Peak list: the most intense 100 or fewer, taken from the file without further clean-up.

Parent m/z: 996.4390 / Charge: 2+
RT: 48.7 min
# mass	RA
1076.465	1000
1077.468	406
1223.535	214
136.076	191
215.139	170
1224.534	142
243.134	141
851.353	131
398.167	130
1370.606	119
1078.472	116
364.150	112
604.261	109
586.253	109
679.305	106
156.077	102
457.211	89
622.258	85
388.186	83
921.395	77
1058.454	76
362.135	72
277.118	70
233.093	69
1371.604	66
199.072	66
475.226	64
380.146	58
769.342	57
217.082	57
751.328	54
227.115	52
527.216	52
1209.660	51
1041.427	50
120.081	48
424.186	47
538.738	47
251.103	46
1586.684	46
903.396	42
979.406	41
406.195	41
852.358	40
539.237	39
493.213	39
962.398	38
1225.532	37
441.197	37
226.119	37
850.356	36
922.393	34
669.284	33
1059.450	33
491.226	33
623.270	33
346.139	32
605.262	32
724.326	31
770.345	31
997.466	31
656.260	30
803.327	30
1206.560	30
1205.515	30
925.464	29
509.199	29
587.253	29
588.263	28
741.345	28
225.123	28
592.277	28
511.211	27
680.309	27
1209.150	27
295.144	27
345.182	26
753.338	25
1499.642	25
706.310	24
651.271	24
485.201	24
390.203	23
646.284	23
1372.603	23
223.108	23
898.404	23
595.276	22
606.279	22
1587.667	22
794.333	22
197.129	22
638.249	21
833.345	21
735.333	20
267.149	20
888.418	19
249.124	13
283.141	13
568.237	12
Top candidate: EIYSQ[Deamidated]FFPQGDSTTYAH (99%)
PTMs: deamidation on Q5 | Calculated monoisotopic mass: 1990.8585 Da | Precursor mass error: +2.5 ppm | Share of listed intensity explained: 78% | Cleavages seen: 14 of 16 | Source protein: Kv channel-interacting protein 4 (KCNIP4, Q6PIL6) | Residues: 110-126 | Species: Homo sapiens | Neutral mass: 1990.863 Da
Matched peaks: 156.077 y1, 227.115 y2, 491.226 y4, 592.277 y5, 679.305 y6, 794.333 y7, 851.353 y8, 979.406 y9, 1076.465 y10, 538.738 y10^2, 1223.535 y11, 1370.606 y12, 1499.642 y13, 1586.684 y14, 243.134 b2, 406.195 b3, 769.342 b6, 833.345 y8-18, 1058.454 y10-18, 1205.515 y11-18, 225.123 b2-18, 388.186 b3-18, 604.261 b5-18, 751.328 b6-18, 898.404 b7-18, 215.139 a2, 741.345 a6, 199.072 internal SQ[Deamidated]-18, 217.082 internal SQ[Deamidated], 223.108 internal YS-28, 226.119 internal PQ, 233.093 internal YS-18, 249.124 internal Q[Deamidated]F-28, 251.103 internal YS, 267.149 internal FF-28, 277.118 internal Q[Deamidated]F, 283.141 internal PQG, 295.144 internal FF, 346.139 internal SQ[Deamidated]F-18, 362.135 internal YSQ[Deamidated]-18, 364.150 internal SQ[Deamidated]F, 380.146 internal YSQ[Deamidated], 398.167 internal PQGD, 424.186 internal Q[Deamidated]FF, 485.201 internal PQGDS, 527.216 internal YSQ[Deamidated]F, 120.081 F immonium, 136.076 Y immonium, 539.237 y10^2 13C, 605.262 b5-18 13C, 680.309 y6 13C, 770.345 b6 13C, 852.358 y8 13C, 1059.450 y10-18 13C, 1077.468 y10 13C, 1078.472 y10 13C2, 1224.534 y11 13C, 1225.532 y11 13C2, 1371.604 y12 13C, 1372.603 y12 13C2

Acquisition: Organism: Homo sapiens. MS/MS fragmentation: HCD.